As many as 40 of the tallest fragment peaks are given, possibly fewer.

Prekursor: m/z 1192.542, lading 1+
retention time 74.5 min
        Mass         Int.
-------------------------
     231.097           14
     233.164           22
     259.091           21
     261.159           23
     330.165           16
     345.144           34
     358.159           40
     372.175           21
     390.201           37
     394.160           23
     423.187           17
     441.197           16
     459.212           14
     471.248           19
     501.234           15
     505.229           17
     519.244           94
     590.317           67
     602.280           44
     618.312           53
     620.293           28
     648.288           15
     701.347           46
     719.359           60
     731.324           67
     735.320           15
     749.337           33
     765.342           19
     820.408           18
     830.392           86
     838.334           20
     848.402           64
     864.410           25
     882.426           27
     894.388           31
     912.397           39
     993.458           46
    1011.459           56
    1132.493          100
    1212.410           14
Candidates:
1) FLEEVTEYY | firm, 99%
PTMs: none
Chemical formula: C57H77N9O19
Calculated monoisotopic mass: 1191.5336 Da
Bonds covered: 7 of 8
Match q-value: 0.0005
From protein: Protein phosphatase 1 regulatory subunit 15B (PPP1R15B, Q5SWA1)
Position in protein: 643-651
Organism: Homo sapiens
Order not fixed by the main ion series: F1-L2
Fragment assignments: y2 (345.144), b2 (261.159), b3 (390.201), b4 (519.244), b5 (618.312), b6 (719.359), b7 (848.402), b8 (1011.459), b4-H2O (501.234), b6-H2O (701.347), b7-H2O (830.392), b8-H2O (993.458), a2 (233.164), a5 (590.317), a7 (820.408), int. TE (231.097), int. EE (259.091), int. EVT (330.165), int. EEV (358.159), int. LEE (372.175), int. TEY (394.160), int. LEEV (471.248)

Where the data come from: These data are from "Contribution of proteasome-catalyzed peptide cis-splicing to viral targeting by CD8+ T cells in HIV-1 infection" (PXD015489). Sampled organism(s): Homo sapiens. The sample: strain: C8166; material: T cell line cells; treatment: uninfected; extract: HLA class I-bound peptides (W6/32 immunoprecipitation). Protease digestion: not performed. The measurements were made on Orbitrap Fusion Lumos.